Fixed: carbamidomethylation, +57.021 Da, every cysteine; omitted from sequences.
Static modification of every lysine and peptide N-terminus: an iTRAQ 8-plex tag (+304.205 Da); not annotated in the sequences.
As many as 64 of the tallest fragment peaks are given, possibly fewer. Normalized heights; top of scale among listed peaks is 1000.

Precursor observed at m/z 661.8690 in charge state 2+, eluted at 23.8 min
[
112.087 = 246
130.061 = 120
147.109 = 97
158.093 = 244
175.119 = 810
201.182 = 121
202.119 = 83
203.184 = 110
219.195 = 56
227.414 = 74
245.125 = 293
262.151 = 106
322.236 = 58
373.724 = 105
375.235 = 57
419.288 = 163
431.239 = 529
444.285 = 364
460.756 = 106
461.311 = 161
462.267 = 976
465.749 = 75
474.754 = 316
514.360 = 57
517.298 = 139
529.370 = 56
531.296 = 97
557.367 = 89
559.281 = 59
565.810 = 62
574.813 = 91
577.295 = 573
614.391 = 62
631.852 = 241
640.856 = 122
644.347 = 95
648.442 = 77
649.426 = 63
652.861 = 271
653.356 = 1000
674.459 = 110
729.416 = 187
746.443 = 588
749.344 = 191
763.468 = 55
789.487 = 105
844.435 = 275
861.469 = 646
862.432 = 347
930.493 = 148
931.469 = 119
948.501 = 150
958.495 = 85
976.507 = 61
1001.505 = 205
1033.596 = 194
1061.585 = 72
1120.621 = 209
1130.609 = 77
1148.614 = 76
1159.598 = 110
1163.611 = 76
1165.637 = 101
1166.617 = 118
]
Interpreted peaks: y1 +R 175.119 | y2 +S 262.151 | y3 +L 375.235 | y4 +S 462.267 | y5 +D 577.295 | y7 +GD 749.344 | y8 +L 862.432 | b1 +R 461.311 | b4 +LGD 746.443 | b4++ 373.724 | b5 +D 861.469 | b5++ 431.239 | b6 +S 948.501 | b6++ 474.754 | b7 +L 1061.585 | b7++ 531.296 | b8 +S 1148.614 | b8++ 574.813 | y1-NH3 158.093 | y2-NH3 245.125 | y5-H2O 559.281 | b2-NH3 557.367 | b3-NH3 614.391 | b4-NH3 729.416 | b5-NH3 844.435 | b6-H2O 930.493 | b6-NH3 931.469 | b6-H2O++ 465.749 | b8-H2O 1130.609 | b8-H2O++ 565.810 | a7 1033.596 | a8 1120.621 | prec-H2O++ 652.861 | prec-NH3++ 653.356 | imm. R-NH3 112.087
Likeliest peptide: RLGDDSLSR - 99%
PTMs: only the fixed ones | Chemical formula: C47[13C]7H95N18[15N]O19 | Calculated mass: 1321.7257 Da | Mass error: -1.7 ppm | Bond coverage: 7 of 8 | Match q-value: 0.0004 | Protein match: Eukaryotic translation initiation factor 3 subunit A (EIF3A, A0A452EWF9) | Observed mass: 1321.723 Da

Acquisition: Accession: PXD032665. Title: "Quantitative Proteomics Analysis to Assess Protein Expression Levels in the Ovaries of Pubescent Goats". Species: Capra hircus. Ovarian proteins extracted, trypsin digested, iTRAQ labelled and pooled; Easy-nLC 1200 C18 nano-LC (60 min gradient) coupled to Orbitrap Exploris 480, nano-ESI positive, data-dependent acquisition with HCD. Sample conditions: strain: Anhui white goat; material: ovary; itraq mix: prepubertal and pubertal ovaries. The digesting enzyme was trypsin.